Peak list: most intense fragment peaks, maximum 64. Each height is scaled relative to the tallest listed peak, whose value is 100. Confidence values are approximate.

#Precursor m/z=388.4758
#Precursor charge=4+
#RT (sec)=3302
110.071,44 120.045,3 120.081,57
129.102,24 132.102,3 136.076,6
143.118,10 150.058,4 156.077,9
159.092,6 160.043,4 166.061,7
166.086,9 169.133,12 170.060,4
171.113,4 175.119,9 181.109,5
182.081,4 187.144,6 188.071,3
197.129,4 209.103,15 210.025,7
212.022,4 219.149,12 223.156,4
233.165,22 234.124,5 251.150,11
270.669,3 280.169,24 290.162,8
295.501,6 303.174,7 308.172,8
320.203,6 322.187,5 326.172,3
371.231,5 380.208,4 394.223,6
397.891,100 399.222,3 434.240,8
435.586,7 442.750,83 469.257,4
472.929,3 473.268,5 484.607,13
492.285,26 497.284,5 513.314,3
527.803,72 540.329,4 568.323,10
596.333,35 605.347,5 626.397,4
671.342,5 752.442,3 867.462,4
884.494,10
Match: VFIHAVPVEERVR
Certainty: very strong
Other possibilities: none
Theoretical neutral mass: 1549.8729 Da; Mass error: +0.8 ppm; Source protein: Heterogeneous nuclear ribonucleoprotein U-like protein 2 (HNRNPUL2, Q1KMD3); Protein's organism: Homo sapiens; Precursor neutral mass: 1549.874 Da
Peak assignments: Imm-H = 110.07, Imm-F = 120.08, int AV-CO = 143.12, int VP-CO = 169.13, int AV = 171.11, y1 = 175.12, int HA-CO = 181.11, int VP = 197.13, int HA = 209.10, a2 = 219.15, int IH-CO = 223.16, int IH = 251.15, y4 2+ = 280.17, y7 3+ = 295.50, int HAV = 308.17, int IHA = 322.19, int PVE = 326.17, y6 2+ = 394.22, y10 3+ = 397.89, y7-NH3 2+ = 434.24, y11 3+ = 435.59, y7 2+ = 442.75, int FIHA = 469.26, y12 3+ = 484.61, y8 2+ = 492.29, b4 = 497.28, y9 2+ = 527.80, a5 = 540.33, b5 = 568.32, y10 2+ = 596.33, y5-NH3 = 671.34, y7-NH3 = 867.46, y7 = 884.49

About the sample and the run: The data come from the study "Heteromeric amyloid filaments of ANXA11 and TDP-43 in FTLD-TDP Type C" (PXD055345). The sample under study is from Homo sapiens. Sample details: material: prefrontal cortex, sarkosyl-insoluble filament extract; clinical group: FTLD-TDP type C; extract: sarkosyl-insoluble, chymotrypsin digest; fraction: 4. Digestion: chymotrypsin. Tandem mass spectra were obtained on Q Exactive Plus by means of HCD fragmentation.